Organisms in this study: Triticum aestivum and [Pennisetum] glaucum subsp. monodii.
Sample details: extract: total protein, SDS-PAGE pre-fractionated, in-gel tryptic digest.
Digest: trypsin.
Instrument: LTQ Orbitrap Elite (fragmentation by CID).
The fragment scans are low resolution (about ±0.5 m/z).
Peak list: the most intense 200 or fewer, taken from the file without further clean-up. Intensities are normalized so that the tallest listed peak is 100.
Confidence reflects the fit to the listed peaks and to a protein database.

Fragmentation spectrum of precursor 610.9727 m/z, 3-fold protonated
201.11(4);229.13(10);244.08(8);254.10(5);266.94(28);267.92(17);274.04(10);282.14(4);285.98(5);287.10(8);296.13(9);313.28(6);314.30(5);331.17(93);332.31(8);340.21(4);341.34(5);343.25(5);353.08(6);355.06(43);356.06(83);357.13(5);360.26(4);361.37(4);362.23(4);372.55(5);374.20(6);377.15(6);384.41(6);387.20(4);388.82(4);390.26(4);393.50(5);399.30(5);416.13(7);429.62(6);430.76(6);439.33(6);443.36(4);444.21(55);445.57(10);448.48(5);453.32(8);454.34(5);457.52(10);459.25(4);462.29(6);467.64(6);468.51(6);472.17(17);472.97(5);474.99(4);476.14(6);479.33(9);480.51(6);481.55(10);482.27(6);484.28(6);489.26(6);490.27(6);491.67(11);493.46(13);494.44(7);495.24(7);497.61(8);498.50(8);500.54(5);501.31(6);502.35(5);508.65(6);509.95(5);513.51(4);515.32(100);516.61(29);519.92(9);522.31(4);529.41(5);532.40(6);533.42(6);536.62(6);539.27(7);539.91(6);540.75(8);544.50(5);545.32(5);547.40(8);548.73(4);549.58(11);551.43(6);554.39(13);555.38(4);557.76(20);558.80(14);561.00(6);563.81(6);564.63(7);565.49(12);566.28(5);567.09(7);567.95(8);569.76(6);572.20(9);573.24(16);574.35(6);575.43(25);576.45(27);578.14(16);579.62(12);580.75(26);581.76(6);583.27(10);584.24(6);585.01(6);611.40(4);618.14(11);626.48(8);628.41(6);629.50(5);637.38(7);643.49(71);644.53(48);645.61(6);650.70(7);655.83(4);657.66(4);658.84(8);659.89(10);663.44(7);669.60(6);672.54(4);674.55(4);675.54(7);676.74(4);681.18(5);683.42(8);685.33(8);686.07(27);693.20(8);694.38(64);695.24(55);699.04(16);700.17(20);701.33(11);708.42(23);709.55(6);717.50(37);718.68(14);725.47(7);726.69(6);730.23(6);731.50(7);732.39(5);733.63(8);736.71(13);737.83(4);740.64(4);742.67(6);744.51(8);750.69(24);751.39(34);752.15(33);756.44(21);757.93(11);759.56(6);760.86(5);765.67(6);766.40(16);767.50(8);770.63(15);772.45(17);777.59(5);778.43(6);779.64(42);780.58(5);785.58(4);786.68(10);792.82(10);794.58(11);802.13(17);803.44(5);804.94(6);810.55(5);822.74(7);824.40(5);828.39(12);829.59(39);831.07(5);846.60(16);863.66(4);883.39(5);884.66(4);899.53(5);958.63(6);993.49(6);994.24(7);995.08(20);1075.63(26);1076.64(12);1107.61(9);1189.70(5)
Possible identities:
1) GK(carb)MEEVENDLQALGVR - 80%
2) (carb)-GKMEEVENDLQALGVR - 5%
These differ only in where the modification sits.
Fragment matches under the best match: [(274.04, "y2"), (331.17, "y3"), (444.21, "y4"), (515.32, "y5"), (643.49, "y6"), (756.44, "y7"), (493.46, "y9++"), (557.76, "y10++"), (736.71, "y13++"), (802.13, "y14++"), (229.13, "b2"), (360.26, "b3"), (489.26, "b4"), (618.14, "b5"), (717.50, "b6"), (658.84, "b11++"), (694.38, "b12++"), (779.64, "b14++"), (828.39, "b7-H2O"), (718.68, "b6 isotope")]